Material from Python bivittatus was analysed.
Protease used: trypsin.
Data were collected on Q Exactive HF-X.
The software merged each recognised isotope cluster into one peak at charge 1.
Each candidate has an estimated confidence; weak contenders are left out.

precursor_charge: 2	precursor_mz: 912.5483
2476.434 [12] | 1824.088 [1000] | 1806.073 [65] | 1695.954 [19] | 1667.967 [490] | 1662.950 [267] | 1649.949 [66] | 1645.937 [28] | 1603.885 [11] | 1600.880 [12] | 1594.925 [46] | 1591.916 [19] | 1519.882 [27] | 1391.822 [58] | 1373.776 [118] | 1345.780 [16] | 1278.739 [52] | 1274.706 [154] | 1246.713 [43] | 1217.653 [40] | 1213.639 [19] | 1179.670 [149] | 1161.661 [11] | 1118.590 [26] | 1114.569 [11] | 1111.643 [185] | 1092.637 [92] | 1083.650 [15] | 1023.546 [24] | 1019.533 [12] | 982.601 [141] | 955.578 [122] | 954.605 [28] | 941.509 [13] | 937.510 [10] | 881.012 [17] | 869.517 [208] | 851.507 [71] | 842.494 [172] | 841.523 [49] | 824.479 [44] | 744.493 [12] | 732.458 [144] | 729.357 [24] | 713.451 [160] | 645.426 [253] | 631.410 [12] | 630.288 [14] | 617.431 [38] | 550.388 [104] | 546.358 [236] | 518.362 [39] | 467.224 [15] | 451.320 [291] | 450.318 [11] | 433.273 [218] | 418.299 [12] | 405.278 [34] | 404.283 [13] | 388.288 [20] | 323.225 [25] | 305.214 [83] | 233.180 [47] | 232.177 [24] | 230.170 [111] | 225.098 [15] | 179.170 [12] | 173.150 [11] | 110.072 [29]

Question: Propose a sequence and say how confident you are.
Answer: (tmtpro)-QLVSHIEYVK(tmtpro)
Match confidence: near certain
Other possibilities: -

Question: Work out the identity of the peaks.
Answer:
- y1 +K(tmtpro), 451.320
- y2 +V, 550.388
- y3 +Y, 713.451
- y4 +E, 842.494
- y5 +I, 955.578
- y6 +H, 1092.637
- y7 +S, 1179.670
- y8 +V, 1278.739
- y9 +L, 1391.822
- b1 +(tmtpro)-Q, 433.273
- b2 +L, 546.358
- b3 +V, 645.426
- b4 +S, 732.458
- b5 +H, 869.517
- b6 +I, 982.601
- b7 +E, 1111.643
- b8 +Y, 1274.706
- b9 +V, 1373.776
- y4-H2O, 824.479
- y7-H2O, 1161.661
- b5-H2O, 851.507
- a1, 405.278
- a2, 518.362
- a3, 617.431
- a5, 841.523
- a6, 954.605
- a7, 1083.650
- a8, 1246.713
- a9, 1345.780
- parent, 1824.088
- int. SH, 225.098
- int. SHIE, 467.224
- immonium H, 110.072
- whole tag, 305.214